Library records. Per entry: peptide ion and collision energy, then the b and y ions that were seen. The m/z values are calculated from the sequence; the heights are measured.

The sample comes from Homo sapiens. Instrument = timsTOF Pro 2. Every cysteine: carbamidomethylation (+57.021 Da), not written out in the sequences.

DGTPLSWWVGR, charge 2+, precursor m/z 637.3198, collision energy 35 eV
- (331.209,49.54) = y3
- (571.272,100.00) = b6
- (703.367,67.87) = y5
- (790.399,47.71) = y6
- (903.484,33.03) = y7
- (1000.536,42.21) = y8

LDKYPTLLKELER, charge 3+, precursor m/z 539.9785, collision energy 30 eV
- (337.695,26.61) = y5++
- (394.237,79.83) = y6++
- (417.246,57.57) = y3
- (501.303,56.84) = y8++
- (520.277,33.81) = b4
- (546.288,78.42) = y4
- (549.830,94.97) = y9++
- (617.329,46.75) = b5
- (631.361,88.48) = y10++
- (674.383,50.34) = y5
- (695.409,100.00) = y11++
- (718.377,50.34) = b6
- (752.922,51.07) = y12++
- (787.467,67.63) = y6
- (831.461,42.46) = b7
- (900.551,23.74) = y7
- (944.545,42.46) = b8
- (1001.599,38.84) = y8
- (1098.652,39.58) = y9

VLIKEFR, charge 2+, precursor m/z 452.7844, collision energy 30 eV
- (213.160,28.20) = b2
- (322.187,46.24) = y2
- (451.230,45.48) = y3
- (579.325,92.87) = y4
- (583.381,9.77) = b5
- (692.409,100.00) = y5
- (805.493,33.45) = y6

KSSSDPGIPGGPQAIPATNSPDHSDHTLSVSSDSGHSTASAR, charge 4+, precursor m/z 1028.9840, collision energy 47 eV
- (404.225,28.20) = y4
- (437.212,74.37) = y9++
- (505.225,100.00) = b5
- (604.799,50.44) = b13++
- (631.292,8.54) = y13++
- (659.299,63.23) = b7
- (696.859,88.04) = b15++
- (729.364,51.27) = y7
- (745.386,83.74) = b16++
- (772.384,56.40) = b8
- (873.417,61.52) = y9
- (926.458,17.94) = b10
- (983.479,41.02) = b11
- (988.444,47.00) = y10
- (1106.535,61.52) = b23++
- (1162.508,34.18) = y12
- (1169.518,54.69) = y23++
- (1208.591,78.61) = b13
- (1226.540,66.65) = y24++
- (1279.628,47.85) = b14
- (1361.108,72.66) = y27++
- (1392.712,35.03) = b15

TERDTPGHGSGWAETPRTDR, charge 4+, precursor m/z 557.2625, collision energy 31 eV
- (476.218,20.90) = b9++
- (502.226,51.51) = b4
- (548.244,100.00) = b11++
- (594.791,73.14) = y10++
- (603.273,48.51) = b5
- (638.307,44.02) = y11++
- (666.818,74.61) = y12++
- (676.803,28.37) = b13++
- (700.326,47.75) = b6
- (741.324,47.02) = b14++
- (757.348,85.06) = b7
- (763.858,6.71) = y14++
- (1038.460,78.37) = b10

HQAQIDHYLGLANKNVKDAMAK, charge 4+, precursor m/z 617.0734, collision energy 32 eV
- (266.125,50.73) = b2
- (415.699,87.84) = b7++
- (420.228,37.13) = y4
- (438.734,52.15) = y8++
- (465.220,21.42) = b4
- (497.230,45.70) = b8++
- (535.254,25.00) = y5
- (553.773,100.00) = b9++
- (578.305,60.01) = b5
- (582.283,72.85) = b10++
- (638.825,70.70) = b11++
- (663.349,69.29) = y6
- (674.344,75.00) = b12++
- (680.374,97.12) = y13++
- (693.331,65.72) = b6
- (731.365,60.01) = b13++
- (736.916,89.99) = y14++
- (762.418,6.43) = y7
- (818.448,40.72) = y15++
- (830.390,33.57) = b7
- (876.461,54.98) = y8
- (901.968,52.15) = b16++
- (1163.559,32.15) = b10

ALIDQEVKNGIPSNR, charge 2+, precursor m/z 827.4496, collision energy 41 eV
- (413.239,46.22) = b4
- (473.247,66.41) = y4
- (586.331,84.86) = y5
- (670.341,79.00) = b6
- (757.395,66.41) = y7
- (885.490,59.67) = y8
- (897.504,40.33) = b8
- (984.559,100.00) = y9
- (1113.601,47.07) = y10
- (1181.652,63.04) = b11
- (1356.687,23.54) = y12
- (1469.771,52.93) = y13

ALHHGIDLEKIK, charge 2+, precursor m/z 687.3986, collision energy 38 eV
- (322.187,100.00) = b3
- (388.292,60.40) = y3
- (459.246,41.67) = b4
- (516.268,43.07) = b5
- (629.352,36.11) = b6
- (630.419,59.72) = y5
- (744.379,47.22) = b7
- (745.445,68.07) = y6
- (857.463,36.82) = b8
- (858.529,85.40) = y7
- (915.551,94.43) = y8
- (986.505,40.28) = b9
- (1052.610,64.60) = y9
- (1114.600,32.64) = b10